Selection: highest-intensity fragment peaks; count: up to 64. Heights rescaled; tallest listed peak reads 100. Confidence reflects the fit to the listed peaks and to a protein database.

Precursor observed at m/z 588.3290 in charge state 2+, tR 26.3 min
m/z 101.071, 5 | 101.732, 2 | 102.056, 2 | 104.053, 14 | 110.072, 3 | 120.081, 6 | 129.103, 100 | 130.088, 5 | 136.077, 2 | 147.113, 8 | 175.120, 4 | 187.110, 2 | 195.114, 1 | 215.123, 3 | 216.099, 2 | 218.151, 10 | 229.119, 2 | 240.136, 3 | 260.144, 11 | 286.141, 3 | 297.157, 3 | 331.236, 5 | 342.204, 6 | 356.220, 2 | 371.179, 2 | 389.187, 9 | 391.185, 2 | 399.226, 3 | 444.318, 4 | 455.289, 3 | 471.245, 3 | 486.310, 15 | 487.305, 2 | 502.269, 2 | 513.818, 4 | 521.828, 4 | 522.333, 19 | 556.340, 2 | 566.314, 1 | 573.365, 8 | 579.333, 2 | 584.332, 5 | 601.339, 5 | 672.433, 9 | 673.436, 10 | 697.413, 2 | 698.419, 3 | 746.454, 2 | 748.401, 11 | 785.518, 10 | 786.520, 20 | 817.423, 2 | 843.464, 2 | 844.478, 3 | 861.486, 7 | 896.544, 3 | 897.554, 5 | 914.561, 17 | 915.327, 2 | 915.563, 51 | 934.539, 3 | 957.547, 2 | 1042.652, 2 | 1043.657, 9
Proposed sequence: VSQLFDPTLR
Estimated probability: 0.90
Chemical formula: C53H86N14O16
Calculated monoisotopic mass: 1174.6346 Da
Intensity explained: 14%
Bonds covered: 6 of 9
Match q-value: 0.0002
Protein's organism: Acididesulfobacillus acetoxydans
Measured neutral mass: 1174.643 Da
Order taken from the database: V1-S2, P7-L9
Ions assigned:
m/z 101.071, 5 Imm-Q | 101.732, 2 unassigned | 102.056, 2 unassigned | 104.053, 14 unassigned | 110.072, 3 unassigned | 120.081, 6 Imm-F | 129.103, 100 unassigned | 130.088, 5 unassigned | 136.077, 2 unassigned | 147.113, 8 unassigned | 175.120, 4 y1 | 187.110, 2 b2 | 195.114, 1 unassigned | 215.123, 3 unassigned | 216.099, 2 unassigned | 218.151, 10 unassigned | 229.119, 2 unassigned | 240.136, 3 unassigned | 260.144, 11 unassigned | 286.141, 3 unassigned | 297.157, 3 b3-H2O | 331.236, 5 unassigned | 342.204, 6 unassigned | 356.220, 2 unassigned | 371.179, 2 unassigned | 389.187, 9 unassigned | 391.185, 2 unassigned | 399.226, 3 unassigned | 444.318, 4 unassigned | 455.289, 3 unassigned | 471.245, 3 unassigned | 486.310, 15 y4 | 487.305, 2 unassigned | 502.269, 2 unassigned | 513.818, 4 unassigned | 521.828, 4 unassigned | 522.333, 19 unassigned | 556.340, 2 unassigned | 566.314, 1 unassigned | 573.365, 8 unassigned | 579.333, 2 precursor-H2O(2+) | 584.332, 5 unassigned | 601.339, 5 y5 | 672.433, 9 unassigned | 673.436, 10 unassigned | 697.413, 2 unassigned | 698.419, 3 unassigned | 746.454, 2 unassigned | 748.401, 11 y6 | 785.518, 10 unassigned | 786.520, 20 unassigned | 817.423, 2 unassigned | 843.464, 2 y7-H2O | 844.478, 3 y7-NH3 | 861.486, 7 y7 | 896.544, 3 unassigned | 897.554, 5 unassigned | 914.561, 17 unassigned | 915.327, 2 unassigned | 915.563, 51 unassigned | 934.539, 3 unassigned | 957.547, 2 unassigned | 1042.652, 2 unassigned | 1043.657, 9 unassigned
Looks chimeric with: MKELVELLAK, charge 2, m/z 587.35; its peaks: y1 147.11, y2 218.15, b2 260.14, y3 331.24, b3 389.19, y5 573.37, y6 672.43, y7 785.52, y8 914.56

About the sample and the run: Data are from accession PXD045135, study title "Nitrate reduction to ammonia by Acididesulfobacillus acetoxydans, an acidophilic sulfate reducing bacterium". The sample material stems from Acididesulfobacillus acetoxydans. Conditions of this sample: strain: DSM 29876; material: cells; medium: anoxic basal medium with glycerol and yeast extract; time: mid-exponential phase; treatment: nitrate as electron acceptor (20 mM nitrate). Proteolysis was carried out with trypsin. The mass spectrometer used was Orbitrap Exploris 480, with HCD as the fragmentation method.